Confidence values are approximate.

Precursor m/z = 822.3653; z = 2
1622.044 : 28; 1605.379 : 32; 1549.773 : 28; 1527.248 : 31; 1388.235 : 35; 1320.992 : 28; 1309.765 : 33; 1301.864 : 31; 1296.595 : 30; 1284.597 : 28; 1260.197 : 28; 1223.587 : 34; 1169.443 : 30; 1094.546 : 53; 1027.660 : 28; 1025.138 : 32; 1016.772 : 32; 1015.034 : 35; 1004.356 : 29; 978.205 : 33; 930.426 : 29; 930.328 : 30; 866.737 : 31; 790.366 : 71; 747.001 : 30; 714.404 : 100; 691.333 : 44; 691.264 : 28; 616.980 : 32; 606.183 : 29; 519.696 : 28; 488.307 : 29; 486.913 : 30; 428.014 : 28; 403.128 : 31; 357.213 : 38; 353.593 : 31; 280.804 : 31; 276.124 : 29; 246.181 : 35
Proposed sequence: M[Oxidation]DGTENEHPEIEVK 90%
PTMs: oxidation on M1; Chemical formula: C67H106N18O28S; Calculated mass: 1642.7145 Da; Intensity explained: 36%; Backbone bonds with an ion: 6 of 13; Protein: Protein disulfide-isomerase (PDI, O48949); Position in protein: 451-464; Organism: Chlamydomonas reinhardtii; Precursor neutral mass: 1642.716 Da
Explained peaks: 246.181 y2 | 357.213 y3-H2O | 403.128 b4-H2O | 488.307 y4 | 691.264 b12-NH3^2 | 691.333 y12^2 | 714.404 y6 | 790.366 prec-CH4SO^2 | 930.328 b8 | 1094.546 y9 | 1223.587 y10

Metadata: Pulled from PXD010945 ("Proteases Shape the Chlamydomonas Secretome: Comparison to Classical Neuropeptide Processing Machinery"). In terms of species, the sample is from Chlamydomonas reinhardtii. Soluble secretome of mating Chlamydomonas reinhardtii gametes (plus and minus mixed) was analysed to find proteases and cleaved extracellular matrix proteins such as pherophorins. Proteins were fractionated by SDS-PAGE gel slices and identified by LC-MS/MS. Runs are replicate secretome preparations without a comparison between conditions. Soluble mating secretome separated by SDS-PAGE, gel slices in-gel digested with trypsin; nanoUPLC C18 reversed-phase, 3-35% acetonitrile gradient, Orbitrap Fusion DDA; Mascot search. The peptides result from digestion with trypsin. For these measurements the instrument was Orbitrap Fusion.